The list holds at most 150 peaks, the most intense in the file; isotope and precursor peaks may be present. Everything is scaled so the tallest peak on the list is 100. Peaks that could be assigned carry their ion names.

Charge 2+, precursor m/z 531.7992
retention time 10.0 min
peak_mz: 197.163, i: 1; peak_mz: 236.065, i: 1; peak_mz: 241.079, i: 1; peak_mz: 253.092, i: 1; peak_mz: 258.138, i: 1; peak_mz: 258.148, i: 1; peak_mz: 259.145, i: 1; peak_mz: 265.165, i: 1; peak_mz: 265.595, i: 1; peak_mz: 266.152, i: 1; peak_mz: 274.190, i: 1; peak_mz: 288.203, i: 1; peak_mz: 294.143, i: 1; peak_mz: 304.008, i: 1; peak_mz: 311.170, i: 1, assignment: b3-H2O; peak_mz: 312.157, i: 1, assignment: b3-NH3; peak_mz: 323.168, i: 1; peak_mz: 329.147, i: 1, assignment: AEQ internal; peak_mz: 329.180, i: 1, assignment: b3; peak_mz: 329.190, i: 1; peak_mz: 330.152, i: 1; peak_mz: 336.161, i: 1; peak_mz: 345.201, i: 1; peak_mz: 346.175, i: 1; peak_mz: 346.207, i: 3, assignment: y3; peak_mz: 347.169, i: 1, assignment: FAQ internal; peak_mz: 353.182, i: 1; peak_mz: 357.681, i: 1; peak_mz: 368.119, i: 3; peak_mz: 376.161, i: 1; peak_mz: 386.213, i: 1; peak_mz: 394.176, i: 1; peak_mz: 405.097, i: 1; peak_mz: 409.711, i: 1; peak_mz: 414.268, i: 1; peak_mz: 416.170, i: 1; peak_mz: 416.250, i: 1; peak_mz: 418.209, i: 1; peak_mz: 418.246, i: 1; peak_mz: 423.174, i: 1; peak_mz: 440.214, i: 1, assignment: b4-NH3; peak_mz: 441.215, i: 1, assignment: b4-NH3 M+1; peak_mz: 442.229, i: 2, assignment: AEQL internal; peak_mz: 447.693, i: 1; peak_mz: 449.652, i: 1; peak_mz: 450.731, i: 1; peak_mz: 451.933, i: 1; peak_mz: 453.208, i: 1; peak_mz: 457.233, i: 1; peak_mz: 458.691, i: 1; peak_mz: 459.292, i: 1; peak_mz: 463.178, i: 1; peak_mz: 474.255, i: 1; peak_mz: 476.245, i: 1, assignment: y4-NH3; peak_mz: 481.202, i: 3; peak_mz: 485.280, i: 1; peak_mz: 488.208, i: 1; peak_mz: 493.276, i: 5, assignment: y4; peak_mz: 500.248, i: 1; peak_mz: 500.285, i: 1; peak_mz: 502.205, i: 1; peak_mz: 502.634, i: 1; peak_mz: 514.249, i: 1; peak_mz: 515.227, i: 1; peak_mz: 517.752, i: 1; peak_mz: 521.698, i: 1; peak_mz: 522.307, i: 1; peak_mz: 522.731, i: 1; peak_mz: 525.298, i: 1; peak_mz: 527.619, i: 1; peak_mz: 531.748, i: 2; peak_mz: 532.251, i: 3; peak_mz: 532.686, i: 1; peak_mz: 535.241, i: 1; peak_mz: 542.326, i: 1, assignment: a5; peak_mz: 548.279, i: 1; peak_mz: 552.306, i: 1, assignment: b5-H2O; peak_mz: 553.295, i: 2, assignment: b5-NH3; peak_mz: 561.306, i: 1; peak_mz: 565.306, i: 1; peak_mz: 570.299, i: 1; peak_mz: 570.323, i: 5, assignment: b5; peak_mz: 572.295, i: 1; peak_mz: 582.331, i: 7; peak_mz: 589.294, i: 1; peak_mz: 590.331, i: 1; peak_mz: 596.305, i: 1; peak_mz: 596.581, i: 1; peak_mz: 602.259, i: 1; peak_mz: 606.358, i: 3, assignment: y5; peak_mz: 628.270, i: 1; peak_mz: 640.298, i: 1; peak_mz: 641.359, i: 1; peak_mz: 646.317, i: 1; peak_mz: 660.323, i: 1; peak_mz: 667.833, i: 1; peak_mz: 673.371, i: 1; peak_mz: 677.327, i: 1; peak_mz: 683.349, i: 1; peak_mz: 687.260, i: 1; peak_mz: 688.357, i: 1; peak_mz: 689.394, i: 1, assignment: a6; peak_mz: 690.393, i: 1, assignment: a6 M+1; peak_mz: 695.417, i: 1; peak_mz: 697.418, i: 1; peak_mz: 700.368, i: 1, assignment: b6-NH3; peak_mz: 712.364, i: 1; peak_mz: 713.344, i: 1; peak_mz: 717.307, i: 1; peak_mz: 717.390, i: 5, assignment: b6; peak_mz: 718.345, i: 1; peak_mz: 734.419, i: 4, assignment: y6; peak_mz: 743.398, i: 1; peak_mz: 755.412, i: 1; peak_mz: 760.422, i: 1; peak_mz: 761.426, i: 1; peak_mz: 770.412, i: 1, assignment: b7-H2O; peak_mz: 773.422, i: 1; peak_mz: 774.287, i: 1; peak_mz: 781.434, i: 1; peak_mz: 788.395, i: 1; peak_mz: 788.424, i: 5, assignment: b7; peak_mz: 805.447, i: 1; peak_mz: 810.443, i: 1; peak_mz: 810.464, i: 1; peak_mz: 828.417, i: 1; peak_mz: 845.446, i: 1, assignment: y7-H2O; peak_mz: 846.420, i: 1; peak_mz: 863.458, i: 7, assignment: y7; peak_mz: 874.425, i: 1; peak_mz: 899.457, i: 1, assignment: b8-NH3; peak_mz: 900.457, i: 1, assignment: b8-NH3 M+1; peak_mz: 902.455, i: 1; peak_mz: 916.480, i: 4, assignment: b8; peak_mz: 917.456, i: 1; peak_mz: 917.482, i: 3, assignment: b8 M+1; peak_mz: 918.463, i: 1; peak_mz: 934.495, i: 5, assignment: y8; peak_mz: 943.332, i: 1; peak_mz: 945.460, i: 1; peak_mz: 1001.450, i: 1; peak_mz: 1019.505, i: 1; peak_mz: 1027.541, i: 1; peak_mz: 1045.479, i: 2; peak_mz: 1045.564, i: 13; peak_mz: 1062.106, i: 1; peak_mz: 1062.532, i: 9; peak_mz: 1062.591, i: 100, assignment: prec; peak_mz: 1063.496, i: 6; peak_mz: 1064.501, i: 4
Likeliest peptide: KAEQLFAQK
P(correct): 99%
Could also be: -
Modified residues: none | Formula: C48H79N13O14 | Mass error: -2.9 ppm | Backbone bonds with an ion: 8 of 8 | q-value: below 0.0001 | Protein's organism: Akkermansia muciniphila

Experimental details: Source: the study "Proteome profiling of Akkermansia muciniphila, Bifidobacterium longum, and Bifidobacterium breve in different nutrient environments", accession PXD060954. Sampled organism(s): Akkermansia muciniphila ATCC BAA-835. The sample: strain: ATCC BAA-835; treatment: monoculture; medium: BHI base medium; material: cell pellet; time: 24 h. Enzymatic digestion was performed using trypsin. Acquired on timsTOF Pro.